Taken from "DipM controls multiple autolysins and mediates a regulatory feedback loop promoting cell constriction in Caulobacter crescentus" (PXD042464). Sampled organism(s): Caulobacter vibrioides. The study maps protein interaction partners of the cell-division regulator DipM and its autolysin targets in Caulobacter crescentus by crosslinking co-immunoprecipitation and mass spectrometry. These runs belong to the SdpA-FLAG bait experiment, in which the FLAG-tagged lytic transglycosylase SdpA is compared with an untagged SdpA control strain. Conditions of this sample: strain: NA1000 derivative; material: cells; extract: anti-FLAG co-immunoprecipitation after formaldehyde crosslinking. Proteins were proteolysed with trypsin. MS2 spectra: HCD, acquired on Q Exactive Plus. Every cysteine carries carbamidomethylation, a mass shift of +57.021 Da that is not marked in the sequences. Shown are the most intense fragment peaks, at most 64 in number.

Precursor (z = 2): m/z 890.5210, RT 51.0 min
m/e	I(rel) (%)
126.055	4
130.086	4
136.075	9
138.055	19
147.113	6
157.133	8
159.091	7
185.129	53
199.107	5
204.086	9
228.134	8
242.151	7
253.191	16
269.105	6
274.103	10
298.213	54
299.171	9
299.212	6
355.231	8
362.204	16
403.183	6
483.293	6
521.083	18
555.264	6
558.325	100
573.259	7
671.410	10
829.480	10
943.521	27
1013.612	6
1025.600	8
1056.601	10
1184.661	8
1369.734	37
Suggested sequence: IAIIGGAQLNGTIPVSGAK
Probability correct: 99%
Other contenders: none close
Mods: none
Formula: C79H138N22O24
Monoisotopic mass: 1779.0254 Da
Precursor mass error: +1.1 ppm
Bond coverage: 11 of 18
Species: Caulobacter vibrioides
Stretches of unproven order: I1-A2, G5-A7, G11-T12, P14-V15, S16-A18
Peaks accounted for: 130.086 = y(1)-NH3 | 147.113 = y(1) | 157.133 = a(2) | 185.129 = b(2) | 228.134 = int LN | 242.151 = int QL | 298.213 = b(3) | 299.171 = int IGGA | 355.231 = int AIIG | 362.204 = y(4) | 558.325 = y(6) | 671.410 = y(7) | 829.480 = y(9) | 943.521 = y(10) | 1056.601 = y(11) | 1184.661 = y(12) | 1369.734 = y(15)